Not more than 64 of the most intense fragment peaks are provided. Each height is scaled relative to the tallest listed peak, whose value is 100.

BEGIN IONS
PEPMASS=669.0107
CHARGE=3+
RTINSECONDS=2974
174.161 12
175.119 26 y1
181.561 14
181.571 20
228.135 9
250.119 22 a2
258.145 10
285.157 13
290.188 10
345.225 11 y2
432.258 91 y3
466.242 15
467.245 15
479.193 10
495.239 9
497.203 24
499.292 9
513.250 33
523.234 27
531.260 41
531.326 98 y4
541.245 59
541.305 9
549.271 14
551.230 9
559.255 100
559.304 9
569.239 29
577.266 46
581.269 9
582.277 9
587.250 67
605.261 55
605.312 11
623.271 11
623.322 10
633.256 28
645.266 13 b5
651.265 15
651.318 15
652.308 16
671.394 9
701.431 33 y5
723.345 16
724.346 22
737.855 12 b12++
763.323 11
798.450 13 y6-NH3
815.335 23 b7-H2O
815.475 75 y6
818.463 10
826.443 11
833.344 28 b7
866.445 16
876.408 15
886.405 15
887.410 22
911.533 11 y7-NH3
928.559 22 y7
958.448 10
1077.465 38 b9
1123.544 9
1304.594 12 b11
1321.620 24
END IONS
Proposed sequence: NYTEHSTPFLNK[Acetyl]VSK[Acetyl]R (0.90)
Formula: C89H137N25O28
Monoisotopic mass: 2004.0065 Da
Precursor mass error: +1.9 ppm
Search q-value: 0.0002
From protein: SAGA complex subunit SPT7 (SPT7, P35177)
Observed mass: 2004.010 Da
Residues whose order the peaks leave open: N1-H5, S6-T7, P8-F9

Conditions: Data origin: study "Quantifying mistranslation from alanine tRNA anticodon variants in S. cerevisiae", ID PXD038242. Species: Saccharomyces cerevisiae. The proteins were cleaved with trypsin. Instrument: Orbitrap Eclipse (fragmentation by HCD).